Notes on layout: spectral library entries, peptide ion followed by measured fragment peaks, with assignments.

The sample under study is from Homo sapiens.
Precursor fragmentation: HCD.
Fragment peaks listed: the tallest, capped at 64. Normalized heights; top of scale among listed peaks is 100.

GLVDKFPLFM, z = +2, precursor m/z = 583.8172
120.081	100	F immonium
129.102	11	?
133.032	13	?
143.118	51	a(2)
150.058	35	y(1)
171.113	21	b(2)
183.149	11	internal-PL-CO
203.118	3	?
211.144	17	internal-PL
215.103	2	internal-VD
225.160	4	?
226.118	7	?
231.148	2	?
233.164	2	internal-LF-CO
244.129	10	internal-DK
245.129	5	internal-FP
251.121	3	?
261.159	3	internal-LF
270.181	5	b(3)
297.126	49	y(2)
318.181	3	?
325.186	3	?
343.197	6	internal-VDK
358.212	18	internal-FPL
365.218	6	?
370.210	5	b(7)-H2O^2
373.186	4	?
379.215	6	b(7)^2
381.250	2	?
385.207	5	b(4)
391.196	7	internal-DKF
441.286	4	?
472.254	5	?
477.286	2	?
486.307	5	internal-KFPL
490.265	12	internal-VDKF
495.292	2	b(5)-H2O
505.279	5	internal-FPLF
507.263	32	y(4)
513.302	7	b(5)
528.318	2	?
573.338	3	?
601.334	11	?
629.325	2	?
632.377	4	a(6)
642.359	12	b(6)-H2O
654.330	8	y(5)
658.354	2	?
660.371	34	b(6)
672.408	2	?
700.401	11	?
723.439	4	?
728.431	5	?
748.402	7	?
757.424	5	b(7)
782.423	4	y(6)
807.439	4	?
842.513	7	a(8)
847.469	6	?
852.495	7	b(8)-H2O
870.506	31	b(8)
897.452	11	y(7)
996.520	6	y(8)
1017.576	5	b(9)
Probability: 0.99

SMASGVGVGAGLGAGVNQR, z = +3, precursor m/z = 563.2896
120.081	3	?
129.066	4	internal-GA
129.102	6	internal-GV-CO
143.081	20	?
143.118	5	internal-GL-CO
157.097	3	internal-GV
171.113	4	internal-GL
175.119	5	y(1)
186.087	4	internal-GAG
191.085	22	a(2)
214.119	3	internal-VN
219.080	19	b(2)
228.134	3	internal-VGA
243.109	2	internal-NQ
244.165	3	?
257.160	3	?
271.176	4	?
285.157	3	internal-GVGA
287.160	2	y(5)^2
290.116	5	b(3)
299.171	2	internal-GAGL
301.150	2	internal-SGVG
303.177	4	y(2)
322.677	2	y(6)^2
342.179	3	internal-VNQ
351.188	2	y(7)^2
373.678	2	?
377.150	2	b(4)
400.187	3	?
409.193	2	?
416.159	3	b(5)-H2O
417.220	23	y(3)
427.267	2	?
437.706	2	?
453.243	2	?
464.956	2	?
471.260	2	?
505.244	2	a(6)
515.227	4	b(6)-H2O
516.291	11	y(4)
533.238	4	b(6)
556.284	2	y(5)-NH3
572.248	6	b(7)-H2O
573.311	61	y(5)
590.260	5	b(7)
644.347	24	y(6)
656.337	3	?
671.314	4	b(8)-H2O
684.342	4	y(7)-NH3
689.327	3	b(8)
701.368	100	y(7)
707.421	6	?
726.386	2	y(17)-H2O^2
728.334	4	b(9)-H2O
746.349	5	b(9)
799.377	2	b(10)-H2O
814.452	8	y(8)
838.385	2	?
856.396	11	b(11)-H2O
871.473	19	y(9)
874.406	11	b(11)
942.508	4	y(10)
999.531	16	y(11)
1155.620	4	y(13)
Probability: 0.99